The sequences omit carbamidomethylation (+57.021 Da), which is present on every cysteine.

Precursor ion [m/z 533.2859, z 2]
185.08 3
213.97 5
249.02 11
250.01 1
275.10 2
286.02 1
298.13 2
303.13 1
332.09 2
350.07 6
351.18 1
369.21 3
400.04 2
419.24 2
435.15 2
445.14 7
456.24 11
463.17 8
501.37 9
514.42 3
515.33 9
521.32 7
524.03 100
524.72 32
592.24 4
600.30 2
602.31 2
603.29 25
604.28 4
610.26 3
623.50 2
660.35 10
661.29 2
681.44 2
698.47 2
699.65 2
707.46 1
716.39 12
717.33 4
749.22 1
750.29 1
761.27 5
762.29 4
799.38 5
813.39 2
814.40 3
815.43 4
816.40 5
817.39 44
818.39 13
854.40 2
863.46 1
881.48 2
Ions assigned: 185.08 y1, 298.13 y2, 369.21 y3, 456.24 y4, 603.29 y5, 716.39 y6, 817.39 y7, 249.02 b2, 350.07 b3, 463.17 b4, 610.26 b5, 799.38 y7-H2O, 445.14 b4-H2O, 592.24 b5-H2O, 524.03 parent-H2O(2+), 604.28 y5 isotope, 717.33 y6 isotope, 818.39 y7 isotope
Best match: TM[+15.9949]TLFSALR[+10.0083]
Assignment confidence: 99%
Other possibilities: none
Formula: C40[13C]6H78N8[15N]4O14S; Mass error: +0.8 ppm; Bond coverage: 7 of 8; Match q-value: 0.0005; Protein: Cytoplasmic dynein 1 heavy chain 1 (DYNC1H1, Q14204); Residues: 2602-2610

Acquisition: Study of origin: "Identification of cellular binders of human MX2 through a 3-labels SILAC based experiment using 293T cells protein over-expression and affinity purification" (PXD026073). This one is from Homo sapiens. Experimental condition: strain: 293T; material: cell lysate; extract: streptavidin affinity purification. Protease used: trypsin. Mass spectrometer: LTQ Orbitrap Velos. Fragment m/z values are accurate only to about 0.5.